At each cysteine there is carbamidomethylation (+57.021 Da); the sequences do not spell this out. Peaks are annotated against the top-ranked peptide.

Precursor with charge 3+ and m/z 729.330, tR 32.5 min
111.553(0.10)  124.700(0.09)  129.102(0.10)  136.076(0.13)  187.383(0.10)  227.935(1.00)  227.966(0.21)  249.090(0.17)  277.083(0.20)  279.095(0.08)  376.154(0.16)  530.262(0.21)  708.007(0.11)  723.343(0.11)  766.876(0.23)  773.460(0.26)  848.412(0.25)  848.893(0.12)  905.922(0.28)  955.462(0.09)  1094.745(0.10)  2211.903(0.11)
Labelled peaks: 530.262 -> y(8)++, 723.343 -> y(12)++, 766.876 -> y(13)++ +S, 848.412 -> y(14)++ +Y, 905.922 -> y(15)++ +D, 955.462 -> y(16)++ +V, 277.083 -> b(2) +M(ox)E, 376.154 -> b(3) +V, 129.102 -> y(1)-H2O, 249.090 -> a(2), 136.076 -> immonium Y
Plausible peptides:
- M(ox)EVDYSATVDQRLPECEK [highly likely]
Modified residues: oxidation on M1; Chemical formula: C90H144N24O35S2; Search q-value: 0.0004

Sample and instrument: The study's record names Mus musculus and Heterocephalus glaber. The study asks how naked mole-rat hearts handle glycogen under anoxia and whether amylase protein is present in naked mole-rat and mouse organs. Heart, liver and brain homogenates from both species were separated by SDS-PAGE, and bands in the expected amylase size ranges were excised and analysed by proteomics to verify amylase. Sample conditions: extract: in-gel tryptic digest. Peptides were generated by digestion with trypsin. The measurements used Orbitrap Exploris 480 as the mass spectrometer and HCD for fragmentation.